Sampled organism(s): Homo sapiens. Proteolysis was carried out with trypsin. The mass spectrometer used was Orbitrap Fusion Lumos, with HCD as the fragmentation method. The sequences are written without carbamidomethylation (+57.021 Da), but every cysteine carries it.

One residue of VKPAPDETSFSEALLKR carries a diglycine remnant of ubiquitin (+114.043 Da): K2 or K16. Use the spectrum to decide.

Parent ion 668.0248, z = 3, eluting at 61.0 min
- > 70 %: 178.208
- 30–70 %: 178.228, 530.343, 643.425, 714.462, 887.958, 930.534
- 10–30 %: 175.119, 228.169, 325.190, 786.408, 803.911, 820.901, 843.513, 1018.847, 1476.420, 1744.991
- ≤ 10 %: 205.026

Evidence: y3 at 530.343, y4 at 643.425 and y7 at 930.534. Fits K16. Does not fit K2. Assigned site K16: VKPAPDETSFSEALLK(gg)R.

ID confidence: firm, 99%
Peak assignments:
  175.119 y1
  530.343 y3
  643.425 y4
  714.462 y5
  843.513 y6
  930.534 y7
  803.911 y13^2
  887.958 y15^2
  228.169 b2